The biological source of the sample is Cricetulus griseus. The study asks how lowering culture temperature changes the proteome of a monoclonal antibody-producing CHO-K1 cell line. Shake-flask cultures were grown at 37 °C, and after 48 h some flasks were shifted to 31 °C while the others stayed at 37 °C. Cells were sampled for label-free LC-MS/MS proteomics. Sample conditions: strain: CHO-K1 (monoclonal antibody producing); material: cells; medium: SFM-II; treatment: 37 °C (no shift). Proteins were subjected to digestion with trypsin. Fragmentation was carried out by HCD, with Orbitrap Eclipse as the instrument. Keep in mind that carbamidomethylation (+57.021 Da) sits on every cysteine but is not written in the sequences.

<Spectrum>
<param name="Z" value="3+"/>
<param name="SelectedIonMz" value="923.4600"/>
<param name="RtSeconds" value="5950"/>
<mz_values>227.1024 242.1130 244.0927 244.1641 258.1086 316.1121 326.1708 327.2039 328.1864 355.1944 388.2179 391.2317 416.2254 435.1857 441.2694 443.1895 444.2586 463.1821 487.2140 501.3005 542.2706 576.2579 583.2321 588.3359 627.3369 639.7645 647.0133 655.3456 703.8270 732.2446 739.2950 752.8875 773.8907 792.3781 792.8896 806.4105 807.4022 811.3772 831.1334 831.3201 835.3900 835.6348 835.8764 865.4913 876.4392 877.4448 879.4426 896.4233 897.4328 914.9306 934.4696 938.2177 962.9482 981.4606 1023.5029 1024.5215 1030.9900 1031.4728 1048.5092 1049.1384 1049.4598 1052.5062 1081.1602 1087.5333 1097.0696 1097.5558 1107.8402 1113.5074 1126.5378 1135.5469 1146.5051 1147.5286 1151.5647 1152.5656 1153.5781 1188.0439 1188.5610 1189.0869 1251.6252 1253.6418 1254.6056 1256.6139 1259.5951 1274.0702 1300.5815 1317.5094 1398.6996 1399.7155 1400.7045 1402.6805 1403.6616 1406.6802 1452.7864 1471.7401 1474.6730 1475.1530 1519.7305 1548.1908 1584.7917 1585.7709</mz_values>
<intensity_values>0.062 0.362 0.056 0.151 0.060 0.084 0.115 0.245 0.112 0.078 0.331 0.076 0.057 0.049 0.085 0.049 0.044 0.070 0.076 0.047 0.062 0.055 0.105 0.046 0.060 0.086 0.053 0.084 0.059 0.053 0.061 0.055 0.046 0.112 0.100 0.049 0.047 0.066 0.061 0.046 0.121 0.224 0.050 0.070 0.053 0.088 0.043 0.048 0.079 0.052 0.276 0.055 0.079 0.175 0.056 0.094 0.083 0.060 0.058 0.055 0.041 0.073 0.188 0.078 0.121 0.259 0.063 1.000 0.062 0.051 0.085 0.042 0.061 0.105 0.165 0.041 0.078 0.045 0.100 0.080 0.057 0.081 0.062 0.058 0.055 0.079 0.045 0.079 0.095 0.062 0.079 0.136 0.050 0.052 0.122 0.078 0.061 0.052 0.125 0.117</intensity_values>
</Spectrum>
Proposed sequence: AEDFLPEVPSVPENLEDSKEVPTAR
Match probability: 90%
Modified residues: none | Elemental formula: C121H190N30O44 | Calculated mass: 2767.3552 Da | Matched intensity: 25% | Bonds covered: 8 of 24 | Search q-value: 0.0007 | Precursor neutral mass: 2767.358 Da
Annotation: 316.1121 is b3; 326.1708 is PEV internal; 435.1857 is a4; 444.2586 is y4; 463.1821 is b4; 576.2579 is b5; 655.3456 is y6-NH3; 792.8896 is y14^2; 877.4448 is y16-NH3^2; 934.4696 is y17^2; 1048.5092 is y19^2; 1097.0696 is y20^2; 1113.5074 is b20^2; 1153.5781 is y21^2; 1584.7917 is y14